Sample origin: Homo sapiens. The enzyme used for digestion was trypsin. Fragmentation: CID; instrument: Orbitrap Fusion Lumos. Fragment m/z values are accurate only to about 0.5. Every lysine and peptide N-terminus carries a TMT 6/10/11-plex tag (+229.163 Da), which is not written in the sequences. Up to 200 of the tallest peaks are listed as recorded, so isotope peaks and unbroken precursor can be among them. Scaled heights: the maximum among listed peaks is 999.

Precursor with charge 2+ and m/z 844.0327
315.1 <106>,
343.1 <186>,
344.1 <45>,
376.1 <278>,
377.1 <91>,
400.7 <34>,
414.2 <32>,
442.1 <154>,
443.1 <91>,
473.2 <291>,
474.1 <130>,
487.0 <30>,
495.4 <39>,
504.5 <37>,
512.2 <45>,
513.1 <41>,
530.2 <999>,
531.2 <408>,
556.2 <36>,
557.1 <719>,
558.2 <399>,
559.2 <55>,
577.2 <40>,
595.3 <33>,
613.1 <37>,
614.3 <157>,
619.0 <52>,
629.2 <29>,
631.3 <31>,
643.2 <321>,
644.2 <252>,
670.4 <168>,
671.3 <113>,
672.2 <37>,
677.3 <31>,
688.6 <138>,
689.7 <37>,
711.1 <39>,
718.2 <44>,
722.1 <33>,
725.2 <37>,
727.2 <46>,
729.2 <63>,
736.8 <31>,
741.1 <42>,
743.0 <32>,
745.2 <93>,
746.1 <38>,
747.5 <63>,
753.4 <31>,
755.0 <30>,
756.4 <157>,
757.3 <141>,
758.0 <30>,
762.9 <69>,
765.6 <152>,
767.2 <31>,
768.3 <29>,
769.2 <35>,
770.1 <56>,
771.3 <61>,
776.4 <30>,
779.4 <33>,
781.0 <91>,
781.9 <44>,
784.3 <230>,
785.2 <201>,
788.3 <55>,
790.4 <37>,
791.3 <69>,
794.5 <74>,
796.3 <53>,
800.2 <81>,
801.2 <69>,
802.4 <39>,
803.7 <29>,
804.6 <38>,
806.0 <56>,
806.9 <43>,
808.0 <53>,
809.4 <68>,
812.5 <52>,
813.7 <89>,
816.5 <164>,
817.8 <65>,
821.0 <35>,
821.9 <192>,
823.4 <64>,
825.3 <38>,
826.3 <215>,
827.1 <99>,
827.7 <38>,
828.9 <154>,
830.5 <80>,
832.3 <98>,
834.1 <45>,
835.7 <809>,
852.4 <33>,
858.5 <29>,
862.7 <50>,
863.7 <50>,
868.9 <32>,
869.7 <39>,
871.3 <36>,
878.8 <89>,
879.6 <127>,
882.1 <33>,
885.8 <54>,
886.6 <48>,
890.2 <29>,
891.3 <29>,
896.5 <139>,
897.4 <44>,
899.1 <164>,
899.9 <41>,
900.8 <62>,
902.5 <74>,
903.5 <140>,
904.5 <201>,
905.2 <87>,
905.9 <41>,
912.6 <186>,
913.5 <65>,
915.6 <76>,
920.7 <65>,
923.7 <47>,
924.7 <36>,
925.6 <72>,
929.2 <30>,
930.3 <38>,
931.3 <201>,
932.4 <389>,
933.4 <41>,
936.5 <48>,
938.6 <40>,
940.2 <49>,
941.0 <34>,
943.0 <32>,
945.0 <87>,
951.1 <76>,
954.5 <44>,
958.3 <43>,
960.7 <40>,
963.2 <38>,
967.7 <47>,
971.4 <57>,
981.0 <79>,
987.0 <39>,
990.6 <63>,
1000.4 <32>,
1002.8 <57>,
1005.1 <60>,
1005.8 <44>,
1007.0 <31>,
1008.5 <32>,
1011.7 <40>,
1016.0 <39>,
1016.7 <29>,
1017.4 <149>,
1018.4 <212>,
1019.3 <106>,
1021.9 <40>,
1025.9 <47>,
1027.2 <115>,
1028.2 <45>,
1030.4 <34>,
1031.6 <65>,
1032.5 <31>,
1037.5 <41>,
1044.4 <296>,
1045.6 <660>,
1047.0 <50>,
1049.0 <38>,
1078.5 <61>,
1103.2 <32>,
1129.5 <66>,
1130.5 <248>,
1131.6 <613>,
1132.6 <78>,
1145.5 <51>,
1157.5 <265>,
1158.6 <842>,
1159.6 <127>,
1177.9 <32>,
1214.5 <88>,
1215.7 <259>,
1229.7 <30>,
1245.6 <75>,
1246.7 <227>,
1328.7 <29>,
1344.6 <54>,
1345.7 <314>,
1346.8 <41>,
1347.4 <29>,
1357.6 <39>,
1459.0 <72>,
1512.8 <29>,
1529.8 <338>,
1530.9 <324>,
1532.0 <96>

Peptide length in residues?
A total of 11 residues.

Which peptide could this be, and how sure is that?
- IVDLNFLIGPK, 0.99

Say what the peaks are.
a1 315.1
b1 343.1
y1 376.1
y1 iso1 377.1
a2 414.2
b2 442.1
y2 473.2
y3-H2O 512.2
y3 530.2
y3 iso1 531.2
b3 557.1
y4 643.2
b4 670.4
y5 756.4
b5 784.3
p-NH3^2 835.7
y6 903.5
b6 931.3
y7-NH3 1000.4
y7 1017.4
b7 1044.4
y8 1130.5
b8 1157.5
b9 1214.5
y9 1245.6
y10 1344.6

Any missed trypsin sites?
There are none.